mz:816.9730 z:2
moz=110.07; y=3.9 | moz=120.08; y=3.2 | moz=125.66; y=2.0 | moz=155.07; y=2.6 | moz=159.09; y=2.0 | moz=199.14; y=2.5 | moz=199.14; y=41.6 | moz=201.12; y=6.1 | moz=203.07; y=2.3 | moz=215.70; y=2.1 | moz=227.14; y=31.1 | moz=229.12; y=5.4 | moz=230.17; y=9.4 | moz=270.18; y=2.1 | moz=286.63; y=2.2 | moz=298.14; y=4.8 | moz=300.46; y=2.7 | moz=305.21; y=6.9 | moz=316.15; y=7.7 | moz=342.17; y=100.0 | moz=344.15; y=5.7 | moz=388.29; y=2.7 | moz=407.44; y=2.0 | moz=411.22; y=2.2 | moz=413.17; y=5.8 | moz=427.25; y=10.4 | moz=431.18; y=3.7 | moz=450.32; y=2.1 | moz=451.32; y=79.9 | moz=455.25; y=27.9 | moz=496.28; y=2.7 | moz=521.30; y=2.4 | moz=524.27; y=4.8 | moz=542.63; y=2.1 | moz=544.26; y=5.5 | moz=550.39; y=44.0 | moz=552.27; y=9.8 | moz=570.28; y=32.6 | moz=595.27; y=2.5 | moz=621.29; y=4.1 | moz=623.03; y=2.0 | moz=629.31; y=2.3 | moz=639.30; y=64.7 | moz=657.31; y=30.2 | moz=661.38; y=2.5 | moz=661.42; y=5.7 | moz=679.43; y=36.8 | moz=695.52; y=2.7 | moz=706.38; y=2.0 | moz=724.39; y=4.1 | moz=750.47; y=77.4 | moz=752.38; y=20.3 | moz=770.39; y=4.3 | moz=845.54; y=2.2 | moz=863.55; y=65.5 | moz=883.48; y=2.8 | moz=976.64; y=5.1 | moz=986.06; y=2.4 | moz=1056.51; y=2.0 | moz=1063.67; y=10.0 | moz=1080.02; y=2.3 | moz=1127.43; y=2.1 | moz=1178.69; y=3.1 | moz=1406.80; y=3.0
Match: NLDLNSIIAEVK[TMTpro] - 45%; alternatively NLDINSIIAEVK[TMTpro] - 45%
These differ only by I and L, which have the same mass.
Fragment ions (top candidate): 451.32: y1 | 750.47: y4 | 863.55: y5 | 550.39: y2 | 679.43: y3 | 427.25: IIAE internal | 1063.67: y7 | 305.21: whole tag | 201.12: SI internal | 661.42: y3-18 | 229.12: LD internal | 976.64: y6 | 845.54: y5-18

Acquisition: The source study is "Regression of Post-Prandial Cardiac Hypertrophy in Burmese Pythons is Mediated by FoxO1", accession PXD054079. Species of origin: Python bivittatus. Conditions of this sample: material: heart ventricle tissue; mixed: pooled feeding timepoints (TMT multiplex). Protein cleavage by trypsin. Mass spectrometer: Q Exactive HF-X. Where isotope peaks gave a fragment's charge, it was converted to its singly charged m/z.